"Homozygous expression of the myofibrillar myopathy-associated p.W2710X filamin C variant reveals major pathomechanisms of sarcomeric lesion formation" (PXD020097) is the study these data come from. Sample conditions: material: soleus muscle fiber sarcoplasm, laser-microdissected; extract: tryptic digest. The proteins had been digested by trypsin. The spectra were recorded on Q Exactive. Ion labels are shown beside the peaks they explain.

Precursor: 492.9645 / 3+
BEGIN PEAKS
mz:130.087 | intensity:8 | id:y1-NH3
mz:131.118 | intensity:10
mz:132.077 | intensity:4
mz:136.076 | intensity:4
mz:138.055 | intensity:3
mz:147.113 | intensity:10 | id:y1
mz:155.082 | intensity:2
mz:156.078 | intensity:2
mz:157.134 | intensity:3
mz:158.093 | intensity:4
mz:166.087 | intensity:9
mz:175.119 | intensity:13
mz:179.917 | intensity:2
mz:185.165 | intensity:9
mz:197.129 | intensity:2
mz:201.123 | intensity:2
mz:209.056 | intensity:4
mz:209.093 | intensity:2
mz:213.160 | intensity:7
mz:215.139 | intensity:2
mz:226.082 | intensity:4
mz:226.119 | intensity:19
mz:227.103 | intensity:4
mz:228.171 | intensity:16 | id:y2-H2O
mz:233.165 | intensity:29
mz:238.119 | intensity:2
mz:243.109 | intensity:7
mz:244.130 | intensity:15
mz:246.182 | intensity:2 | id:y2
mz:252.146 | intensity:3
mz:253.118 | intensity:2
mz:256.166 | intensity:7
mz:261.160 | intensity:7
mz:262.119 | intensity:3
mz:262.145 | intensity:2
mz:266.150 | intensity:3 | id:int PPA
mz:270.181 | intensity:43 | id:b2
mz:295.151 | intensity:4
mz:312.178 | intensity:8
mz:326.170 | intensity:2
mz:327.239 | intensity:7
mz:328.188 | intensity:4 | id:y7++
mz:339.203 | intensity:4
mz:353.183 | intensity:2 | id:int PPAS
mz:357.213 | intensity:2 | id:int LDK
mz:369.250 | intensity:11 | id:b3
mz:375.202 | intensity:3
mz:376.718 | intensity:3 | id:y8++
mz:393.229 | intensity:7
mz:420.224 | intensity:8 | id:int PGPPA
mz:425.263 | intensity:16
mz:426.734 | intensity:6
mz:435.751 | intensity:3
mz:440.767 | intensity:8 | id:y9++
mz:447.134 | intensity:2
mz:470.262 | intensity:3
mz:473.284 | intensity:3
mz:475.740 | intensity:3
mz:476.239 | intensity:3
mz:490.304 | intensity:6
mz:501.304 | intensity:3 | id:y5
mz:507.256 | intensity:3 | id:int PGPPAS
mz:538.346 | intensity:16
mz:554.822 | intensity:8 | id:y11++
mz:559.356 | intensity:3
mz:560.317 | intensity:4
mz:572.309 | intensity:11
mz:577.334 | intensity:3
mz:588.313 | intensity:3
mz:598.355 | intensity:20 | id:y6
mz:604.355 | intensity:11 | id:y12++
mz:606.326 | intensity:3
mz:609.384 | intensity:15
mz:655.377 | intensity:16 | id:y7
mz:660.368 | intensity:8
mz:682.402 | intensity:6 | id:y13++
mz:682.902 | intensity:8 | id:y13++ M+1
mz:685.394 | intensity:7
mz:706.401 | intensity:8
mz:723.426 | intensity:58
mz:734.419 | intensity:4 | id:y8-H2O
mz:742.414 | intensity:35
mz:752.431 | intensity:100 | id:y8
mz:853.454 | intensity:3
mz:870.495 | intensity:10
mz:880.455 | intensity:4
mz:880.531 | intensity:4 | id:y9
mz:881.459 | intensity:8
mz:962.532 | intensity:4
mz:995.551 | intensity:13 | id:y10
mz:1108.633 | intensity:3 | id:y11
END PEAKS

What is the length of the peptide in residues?
Residues: 14.

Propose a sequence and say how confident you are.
{"LK[+27.9949]VLDKPGPPASVK": 0.90}

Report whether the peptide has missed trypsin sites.
No missed sites.